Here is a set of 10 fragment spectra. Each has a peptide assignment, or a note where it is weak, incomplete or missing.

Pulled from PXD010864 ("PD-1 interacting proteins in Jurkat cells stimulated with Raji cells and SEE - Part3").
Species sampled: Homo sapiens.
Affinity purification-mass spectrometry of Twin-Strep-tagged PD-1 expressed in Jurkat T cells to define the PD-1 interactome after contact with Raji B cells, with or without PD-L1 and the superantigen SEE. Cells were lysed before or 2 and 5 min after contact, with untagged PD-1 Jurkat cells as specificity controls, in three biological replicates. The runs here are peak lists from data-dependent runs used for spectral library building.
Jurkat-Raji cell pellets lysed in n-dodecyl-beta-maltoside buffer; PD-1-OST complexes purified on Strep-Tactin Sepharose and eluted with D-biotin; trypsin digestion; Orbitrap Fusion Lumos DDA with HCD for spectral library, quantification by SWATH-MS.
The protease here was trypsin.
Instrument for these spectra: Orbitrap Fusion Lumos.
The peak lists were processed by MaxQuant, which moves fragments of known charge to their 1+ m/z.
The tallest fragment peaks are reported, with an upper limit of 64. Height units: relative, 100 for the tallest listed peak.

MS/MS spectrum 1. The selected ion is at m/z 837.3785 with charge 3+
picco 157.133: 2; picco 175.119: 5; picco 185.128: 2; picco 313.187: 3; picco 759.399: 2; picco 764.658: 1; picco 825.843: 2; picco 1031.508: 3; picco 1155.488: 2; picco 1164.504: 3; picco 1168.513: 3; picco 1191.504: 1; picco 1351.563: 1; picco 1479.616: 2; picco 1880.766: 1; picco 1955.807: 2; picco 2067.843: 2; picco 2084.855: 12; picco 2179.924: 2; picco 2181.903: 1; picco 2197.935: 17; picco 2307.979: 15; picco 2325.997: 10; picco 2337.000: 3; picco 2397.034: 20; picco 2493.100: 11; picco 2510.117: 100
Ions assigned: 175.119 is y1+ +R | 759.399 is y6+ | 1031.508 is y9+ +GNT | 1955.807 is y16+ | 2084.855 is y17+ +E | 2197.935 is y18+ +L | 2325.997 is y19+ +Q | 2397.034 is y20+ +A | 185.128 is b2+ +IA | 313.187 is b3+ +Q | 1351.563 is b11+ | 1479.616 is b12+ +Q | 1880.766 is b16+ | 2067.843 is y17-NH3+ | 2179.924 is y18-H2O+ | 2307.979 is y19-H2O+ | 157.133 is a2+ | 2510.117 is precursor+
ID: IAQLEEELEEEQGNTELINDR plus a calcium ion in place of two protons (+37.947 Da), site not determined - 90%

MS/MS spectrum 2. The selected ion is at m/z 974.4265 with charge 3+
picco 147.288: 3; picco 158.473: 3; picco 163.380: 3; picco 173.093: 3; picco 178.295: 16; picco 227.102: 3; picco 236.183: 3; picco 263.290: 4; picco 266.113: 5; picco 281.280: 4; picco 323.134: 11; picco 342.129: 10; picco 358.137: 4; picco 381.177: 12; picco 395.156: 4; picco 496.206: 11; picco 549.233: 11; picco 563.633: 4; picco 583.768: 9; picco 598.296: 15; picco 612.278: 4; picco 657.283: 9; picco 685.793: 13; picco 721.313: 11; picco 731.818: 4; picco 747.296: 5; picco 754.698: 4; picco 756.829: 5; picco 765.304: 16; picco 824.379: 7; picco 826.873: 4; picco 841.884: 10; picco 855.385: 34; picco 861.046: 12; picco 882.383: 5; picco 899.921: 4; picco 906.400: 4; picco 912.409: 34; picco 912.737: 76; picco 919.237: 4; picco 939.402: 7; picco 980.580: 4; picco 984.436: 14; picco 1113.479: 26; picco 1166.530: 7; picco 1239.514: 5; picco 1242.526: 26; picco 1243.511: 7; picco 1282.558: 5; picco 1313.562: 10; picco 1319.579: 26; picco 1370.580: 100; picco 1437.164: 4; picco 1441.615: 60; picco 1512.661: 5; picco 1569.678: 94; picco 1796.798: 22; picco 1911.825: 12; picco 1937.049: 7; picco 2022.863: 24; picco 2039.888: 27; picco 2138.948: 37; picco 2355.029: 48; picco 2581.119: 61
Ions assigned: 598.296 is y4+ | 984.436 is y7+ +EQE | 1113.479 is y8+ +E | 1242.526 is y9+ +E | 1313.562 is y10+ +A | 657.283 is y10++ | 1370.580 is y11+ +G | 685.793 is y11++ | 1441.615 is y12+ +A | 721.313 is y12++ | 1512.661 is y13+ +A | 756.829 is y13++ | 1569.678 is y14+ +G | 841.884 is y15++ +L | 1796.798 is y16+ +N | 1911.825 is y17+ +D | 2039.888 is y18+ +Q | 2138.948 is y19+ +V | 2355.029 is y21+ +DT | 2581.119 is y23+ +PE | 1319.579 is y24++ +G | 912.409 is y25+++ +P | 882.383 is b9+ | 1239.514 is b12+ +QDN | 2022.863 is y18-NH3+ | 1282.558 is y23-NH3++ | 266.113 is b3-H2O+ | 323.134 is b4-H2O+ | 549.233 is b6-H2O+ | 765.304 is b8-H2O+ | 227.102 is int. PE | 342.129 is int. PED | 358.137 is int. QDN | 381.177 is int. PGPE | 496.206 is int. PGPED | 912.737 is y25+++ isotope
ID: EGPGPEDTVQDNLGAAGAEEEQEEH(cam)QK - 55%; EGPGPEDTVQDNLGAAGAEEEQEE(cam)HQK - 15%; anything else - 30%

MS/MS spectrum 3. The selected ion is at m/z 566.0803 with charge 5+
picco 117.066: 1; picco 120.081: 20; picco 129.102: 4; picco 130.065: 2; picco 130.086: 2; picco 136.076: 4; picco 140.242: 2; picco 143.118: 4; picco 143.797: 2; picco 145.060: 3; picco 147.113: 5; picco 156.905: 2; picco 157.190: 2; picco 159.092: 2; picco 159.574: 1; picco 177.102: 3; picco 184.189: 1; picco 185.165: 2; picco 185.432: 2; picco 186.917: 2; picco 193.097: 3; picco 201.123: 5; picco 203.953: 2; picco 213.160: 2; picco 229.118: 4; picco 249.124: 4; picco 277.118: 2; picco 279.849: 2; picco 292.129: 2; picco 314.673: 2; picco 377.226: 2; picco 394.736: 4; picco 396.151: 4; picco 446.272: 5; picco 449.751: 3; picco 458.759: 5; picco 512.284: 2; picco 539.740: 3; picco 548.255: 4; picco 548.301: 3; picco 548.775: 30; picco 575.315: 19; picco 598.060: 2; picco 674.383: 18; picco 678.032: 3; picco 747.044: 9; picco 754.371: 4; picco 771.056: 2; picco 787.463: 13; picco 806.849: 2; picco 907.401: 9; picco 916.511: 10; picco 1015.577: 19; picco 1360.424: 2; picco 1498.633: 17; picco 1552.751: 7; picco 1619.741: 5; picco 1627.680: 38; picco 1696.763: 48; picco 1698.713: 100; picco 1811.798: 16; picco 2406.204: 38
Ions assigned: 147.113 is y1+ +K | 446.272 is y4+ +NGK | 575.315 is y5+ +E | 674.383 is y6+ +V | 787.463 is y7+ +L | 916.511 is y8+ +E | 458.759 is y8++ | 1015.577 is y9+ +V | 1552.751 is y14+ | 2406.204 is y22+ | 145.060 is b2+ +SG | 292.129 is b3+ +F | 1498.633 is b14+ | 1627.680 is b15+ +E | 1698.713 is b16+ +A | 1811.798 is b17+ +I | 129.102 is y1-H2O+ | 130.086 is y1-NH3+ | 449.751 is y8-H2O++ | 117.066 is a2+ | 185.165 is int. IV-CO | 201.123 is int. SL | 213.160 is int. IV | 229.118 is int. EV | 249.124 is int. FE-CO | 277.118 is int. FE | 120.081 is imm F
ID: SGFEPASLKEEVGEEAIVELVENGKK and a calcium ion in place of two protons (+37.947 Da), position not fixed by the fragments - 90%

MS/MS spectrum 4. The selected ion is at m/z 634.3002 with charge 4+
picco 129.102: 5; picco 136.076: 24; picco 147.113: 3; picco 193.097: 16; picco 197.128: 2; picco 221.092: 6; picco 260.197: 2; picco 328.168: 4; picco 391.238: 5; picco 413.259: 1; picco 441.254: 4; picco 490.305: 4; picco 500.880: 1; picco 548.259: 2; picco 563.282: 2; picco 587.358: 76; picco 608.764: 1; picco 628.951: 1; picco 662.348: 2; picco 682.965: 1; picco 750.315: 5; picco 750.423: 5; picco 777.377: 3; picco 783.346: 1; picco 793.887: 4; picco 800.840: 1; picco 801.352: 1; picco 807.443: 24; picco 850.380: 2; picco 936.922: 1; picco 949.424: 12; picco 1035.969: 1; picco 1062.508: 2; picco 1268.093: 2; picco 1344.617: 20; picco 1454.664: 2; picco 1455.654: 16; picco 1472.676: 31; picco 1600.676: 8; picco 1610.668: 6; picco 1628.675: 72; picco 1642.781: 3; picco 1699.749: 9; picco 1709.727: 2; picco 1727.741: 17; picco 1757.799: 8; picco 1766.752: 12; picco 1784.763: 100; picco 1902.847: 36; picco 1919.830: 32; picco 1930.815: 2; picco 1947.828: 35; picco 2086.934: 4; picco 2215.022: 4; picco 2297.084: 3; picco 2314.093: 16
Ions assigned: 147.113 is y1+ +K | 260.197 is y2+ +I | 391.238 is y3+ +M | 490.305 is y4+ +V | 587.358 is y5+ +P | 750.423 is y6+ +Y | 807.443 is y7+ +G | 1344.617 is y12+ | 1472.676 is y13+ +Q | 1642.781 is y15+ +GL | 1757.799 is y16+ +D | 936.922 is y17++ +D | 2086.934 is y19+ +DV | 2215.022 is y20+ +K | 2314.093 is y21+ +V | 221.092 is b2+ +GY | 563.282 is b5+ +VKD | 662.348 is b6+ +V | 777.377 is b7+ +D | 949.424 is b9+ +DG | 1062.508 is b10+ +L | 1628.675 is b15+ | 1727.741 is b16+ +V | 1784.763 is b17+ +G | 1947.828 is b18+ +Y | 129.102 is y1-H2O+ | 1454.664 is y13-H2O+ | 1455.654 is y13-NH3+ | 2297.084 is y21-NH3+ | 1610.668 is b15-H2O+ | 1709.727 is b16-H2O+ | 1766.752 is b17-H2O+ | 1930.815 is b18-NH3+ | 193.097 is a2+ | 1600.676 is a15+ | 1699.749 is a16+ | 1919.830 is a18+ | 197.128 is int. PV | 328.168 is int. PVM | 441.254 is int. PVMI | 136.076 is imm Y
ID: GYVKDVDDGLQAAEEVGYPVMIK with a calcium ion in place of two protons (+37.947 Da); the site is not settled - 90%

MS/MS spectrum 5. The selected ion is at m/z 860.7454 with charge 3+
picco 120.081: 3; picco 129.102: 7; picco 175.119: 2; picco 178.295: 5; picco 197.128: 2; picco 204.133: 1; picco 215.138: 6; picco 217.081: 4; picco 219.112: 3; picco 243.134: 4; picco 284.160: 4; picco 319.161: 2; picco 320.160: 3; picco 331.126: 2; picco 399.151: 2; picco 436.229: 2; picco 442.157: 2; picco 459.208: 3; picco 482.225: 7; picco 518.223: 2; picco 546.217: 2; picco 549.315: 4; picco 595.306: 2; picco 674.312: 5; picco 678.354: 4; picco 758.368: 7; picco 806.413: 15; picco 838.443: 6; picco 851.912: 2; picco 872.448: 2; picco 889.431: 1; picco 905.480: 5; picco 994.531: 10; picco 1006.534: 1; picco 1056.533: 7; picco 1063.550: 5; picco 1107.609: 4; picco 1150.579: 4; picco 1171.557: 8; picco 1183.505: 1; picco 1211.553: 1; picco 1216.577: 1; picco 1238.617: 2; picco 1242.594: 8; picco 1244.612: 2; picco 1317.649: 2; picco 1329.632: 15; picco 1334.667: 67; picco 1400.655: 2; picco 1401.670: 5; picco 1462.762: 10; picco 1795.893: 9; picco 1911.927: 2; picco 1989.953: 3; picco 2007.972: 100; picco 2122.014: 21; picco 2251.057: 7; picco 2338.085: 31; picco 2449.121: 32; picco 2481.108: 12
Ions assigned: 175.119 is y1+ +R | 436.229 is y3+ +NF | 549.315 is y4+ +L | 678.354 is y5+ +E | 806.413 is y6+ +Q | 905.480 is y7+ +V | 1006.534 is y8+ +T | 1063.550 is y9+ +G | 1150.579 is y10+ +S | 1334.667 is y12+ +PS | 1462.762 is y13+ +K | 1795.893 is y16+ +EGF | 2007.972 is y18+ +PD | 2122.014 is y19+ +N | 2251.057 is y20+ +E | 215.138 is b2+ +IT | 459.208 is b4+ +S(fo)E | 1317.649 is y12-NH3+ | 1989.953 is y18-H2O+ | 2449.121 is y22-H2O+ | 197.128 is b2-H2O+ | 217.081 is int. TS(fo) | 243.134 is int. EL | 399.151 is int. PDEG | 546.217 is int. PDEGF | 674.312 is int. PDEGFK | 120.081 is imm F
ID: ITS(fo)ENPDEGFKPSSGTVQELNFR - 80%; anything else - 20%

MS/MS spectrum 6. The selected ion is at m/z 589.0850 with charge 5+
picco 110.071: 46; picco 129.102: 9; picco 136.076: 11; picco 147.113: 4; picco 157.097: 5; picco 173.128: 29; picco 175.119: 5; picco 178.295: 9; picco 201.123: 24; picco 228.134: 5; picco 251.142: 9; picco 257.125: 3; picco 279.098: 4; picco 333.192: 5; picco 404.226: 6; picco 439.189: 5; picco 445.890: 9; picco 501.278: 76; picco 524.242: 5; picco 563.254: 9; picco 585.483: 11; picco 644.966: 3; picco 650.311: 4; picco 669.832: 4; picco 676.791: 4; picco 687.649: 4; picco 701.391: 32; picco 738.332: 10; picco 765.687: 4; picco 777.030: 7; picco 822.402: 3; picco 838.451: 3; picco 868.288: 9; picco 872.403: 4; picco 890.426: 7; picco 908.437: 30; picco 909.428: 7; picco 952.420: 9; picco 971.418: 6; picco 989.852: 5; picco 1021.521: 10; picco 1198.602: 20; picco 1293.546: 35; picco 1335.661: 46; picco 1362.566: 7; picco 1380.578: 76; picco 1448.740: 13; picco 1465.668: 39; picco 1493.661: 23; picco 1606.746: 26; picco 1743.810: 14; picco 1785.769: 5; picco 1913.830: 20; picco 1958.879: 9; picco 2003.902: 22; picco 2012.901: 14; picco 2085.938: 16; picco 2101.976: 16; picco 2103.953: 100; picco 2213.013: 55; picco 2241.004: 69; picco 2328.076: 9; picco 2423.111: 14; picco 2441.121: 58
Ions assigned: no ion series assigned
ID: no confident match

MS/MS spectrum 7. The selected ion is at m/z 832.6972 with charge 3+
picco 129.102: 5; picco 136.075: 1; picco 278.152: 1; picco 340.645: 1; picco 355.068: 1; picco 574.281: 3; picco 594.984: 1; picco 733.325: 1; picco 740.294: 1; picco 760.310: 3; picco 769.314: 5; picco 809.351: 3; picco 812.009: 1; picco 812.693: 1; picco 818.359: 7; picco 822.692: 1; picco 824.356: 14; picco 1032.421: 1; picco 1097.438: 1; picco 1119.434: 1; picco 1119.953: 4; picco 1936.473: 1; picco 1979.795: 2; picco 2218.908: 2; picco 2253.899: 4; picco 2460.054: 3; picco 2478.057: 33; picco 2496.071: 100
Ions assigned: 278.152 is y2+ +MK | 1032.421 is y8+ | 2218.908 is b18+ | 129.102 is y1-H2O+ | 1979.795 is y16-H2O+ | 1119.434 is y18-NH3++ | 2496.071 is precursor+
ID: LKEQSIFGDHRDEEEETHMK with a calcium ion in place of two protons (+37.947 Da); the site is not settled - 40%; anything else - 60%

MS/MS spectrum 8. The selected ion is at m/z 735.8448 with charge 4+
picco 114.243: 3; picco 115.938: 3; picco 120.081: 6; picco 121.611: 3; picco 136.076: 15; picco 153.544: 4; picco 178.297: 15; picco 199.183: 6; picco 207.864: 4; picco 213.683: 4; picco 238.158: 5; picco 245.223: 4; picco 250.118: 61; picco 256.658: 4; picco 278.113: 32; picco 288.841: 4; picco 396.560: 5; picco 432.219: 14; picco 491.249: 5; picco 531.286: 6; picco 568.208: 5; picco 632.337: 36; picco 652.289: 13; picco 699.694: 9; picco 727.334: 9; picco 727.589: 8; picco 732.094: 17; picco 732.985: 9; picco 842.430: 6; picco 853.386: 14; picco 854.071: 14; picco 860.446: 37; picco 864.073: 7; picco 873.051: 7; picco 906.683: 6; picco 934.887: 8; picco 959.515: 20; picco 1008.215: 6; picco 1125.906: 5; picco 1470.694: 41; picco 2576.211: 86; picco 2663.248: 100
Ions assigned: 432.219 is y4+ | 531.286 is y5+ +V | 632.337 is y6+ +T | 860.446 is y8+ +DL | 959.515 is y9+ +V | 2576.211 is y22+ | 2663.248 is y23+ +S | 278.113 is b2+ +NY | 934.887 is b15++ | 842.430 is y8-H2O+ | 250.118 is a2+ | 136.076 is imm Y
ID: NYSPYYNTIDDLKDQIVDLTVGNNK and a calcium ion in place of two protons (+37.947 Da), position not fixed by the fragments - 40%; anything else - 60%

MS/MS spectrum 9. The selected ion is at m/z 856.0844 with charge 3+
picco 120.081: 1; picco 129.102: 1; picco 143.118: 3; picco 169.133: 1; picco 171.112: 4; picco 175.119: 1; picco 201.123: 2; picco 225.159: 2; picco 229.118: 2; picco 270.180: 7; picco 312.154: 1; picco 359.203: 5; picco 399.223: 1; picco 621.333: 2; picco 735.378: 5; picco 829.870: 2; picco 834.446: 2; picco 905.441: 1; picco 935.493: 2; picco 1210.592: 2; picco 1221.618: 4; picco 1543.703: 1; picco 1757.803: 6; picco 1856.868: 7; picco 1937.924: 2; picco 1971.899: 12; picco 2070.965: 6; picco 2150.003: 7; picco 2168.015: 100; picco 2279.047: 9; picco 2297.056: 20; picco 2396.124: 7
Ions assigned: 175.119 is y1+ +R | 359.203 is y3+ +PS | 621.333 is y5+ +YV | 735.378 is y6+ +N | 834.446 is y7+ +V | 935.493 is y8+ +T | 1221.618 is y11+ +GTQ | 1543.703 is y14+ +NAD(na) | 829.870 is y15++ +D | 1757.803 is y16+ +V | 1856.868 is y17+ +V | 1971.899 is y18+ +D | 2070.965 is y19+ +V | 2168.015 is y20+ +P | 2297.056 is y21+ +E | 2396.124 is y22+ +V | 171.112 is b2+ +GL | 270.180 is b3+ +V | 399.223 is b4+ +E | 2150.003 is y20-H2O+ | 2279.047 is y21-H2O+ | 143.118 is a2+ | 201.123 is int. TV | 229.118 is int. VE | 312.154 is int. PVD
ID: GLVEPVDVVDNADGTQTVNYVPSR with a sodium ion in place of a proton (+21.982 Da) (unlocalised) - 90%

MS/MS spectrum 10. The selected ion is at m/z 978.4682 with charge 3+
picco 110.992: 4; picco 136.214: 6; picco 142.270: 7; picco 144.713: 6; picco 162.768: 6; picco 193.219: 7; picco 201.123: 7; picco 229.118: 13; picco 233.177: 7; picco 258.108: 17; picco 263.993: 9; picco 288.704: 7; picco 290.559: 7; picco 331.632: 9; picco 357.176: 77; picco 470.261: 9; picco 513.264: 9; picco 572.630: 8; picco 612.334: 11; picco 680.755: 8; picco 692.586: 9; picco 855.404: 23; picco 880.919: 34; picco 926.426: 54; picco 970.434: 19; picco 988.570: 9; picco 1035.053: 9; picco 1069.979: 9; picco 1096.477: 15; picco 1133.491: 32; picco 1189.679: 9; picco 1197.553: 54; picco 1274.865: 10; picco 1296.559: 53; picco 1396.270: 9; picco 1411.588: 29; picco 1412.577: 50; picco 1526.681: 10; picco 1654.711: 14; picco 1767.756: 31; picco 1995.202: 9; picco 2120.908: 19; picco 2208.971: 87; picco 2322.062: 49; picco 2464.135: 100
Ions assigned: 855.404 is y7+ | 970.434 is y8+ +D | 1133.491 is y9+ +Y | 1296.559 is y10+ +Y | 1411.588 is y11+ +D | 1767.756 is y14+ +NEL | 2208.971 is y18+ | 2322.062 is y19+ +I | 2464.135 is y21+ +AA | 229.118 is b2+ +VE | 357.176 is b3+ +Q | 470.261 is b4+ +I | 612.334 is b6+ +AA | 2120.908 is y17-NH3+ | 1096.477 is y18-NH3++ | 201.123 is a2+ | 258.108 is int. EQ
ID: VEQIAAIAQELNELDYYDS(fo)HNVNTR - 25%; VEQIAAIAQELNELDYYDSHNVNT(fo)R - 10%; anything else - 65%